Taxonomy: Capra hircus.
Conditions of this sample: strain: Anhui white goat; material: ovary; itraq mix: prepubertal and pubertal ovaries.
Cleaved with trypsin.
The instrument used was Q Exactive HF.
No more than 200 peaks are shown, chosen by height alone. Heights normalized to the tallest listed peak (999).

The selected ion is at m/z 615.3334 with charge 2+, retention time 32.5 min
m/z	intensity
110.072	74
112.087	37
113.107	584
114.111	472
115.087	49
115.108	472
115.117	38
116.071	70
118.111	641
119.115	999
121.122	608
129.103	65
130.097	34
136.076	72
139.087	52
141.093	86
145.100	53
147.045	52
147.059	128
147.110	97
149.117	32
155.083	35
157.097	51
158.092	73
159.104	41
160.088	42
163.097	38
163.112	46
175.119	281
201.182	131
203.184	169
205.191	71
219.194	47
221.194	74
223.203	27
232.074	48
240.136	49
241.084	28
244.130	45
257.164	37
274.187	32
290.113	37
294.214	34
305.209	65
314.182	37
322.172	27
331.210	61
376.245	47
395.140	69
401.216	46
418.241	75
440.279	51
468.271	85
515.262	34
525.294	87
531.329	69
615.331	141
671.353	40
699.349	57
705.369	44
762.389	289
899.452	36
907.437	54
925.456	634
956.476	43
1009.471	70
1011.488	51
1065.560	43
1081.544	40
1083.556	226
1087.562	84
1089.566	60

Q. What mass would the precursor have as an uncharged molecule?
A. It comes to 1228.652 Da, via (m/z − 1.00728) × 2.

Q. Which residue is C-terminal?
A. It is arginine (R).

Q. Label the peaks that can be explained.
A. 175.119: y1, 274.187: y2, 331.210: y3, 418.241: y4, 531.329: y5, 705.369: y6, 762.389: y7, 468.271: b1, 525.294: b2, 699.349: b3, 899.452: b5, 956.476: b6, 158.092: y1-NH3, 257.164: y2-NH3, 314.182: y3-NH3, 401.216: y4-NH3, 440.279: a1, 671.353: a3, 615.331: prec²⁺, 244.130: internal-SGV, 112.087: imm. R-NH3, 136.076: imm. Y, 113.107: reporter ion, 114.111: reporter ion, 115.108: reporter ion, 115.117: reporter ion, 118.111: reporter ion, 119.115: reporter ion, 121.122: reporter ion

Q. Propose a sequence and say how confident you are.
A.
1. (+304.21)-YGC(+71.04)LSGVR (90%)

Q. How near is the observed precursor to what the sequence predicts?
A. Compared with the calculated m/z (615.3343), the error amounts to -1.5 ppm.

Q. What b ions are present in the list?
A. b1, b2, b3, b5 and b6.

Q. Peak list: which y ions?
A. y1, y2, y3, y4, y5, y6 and y7.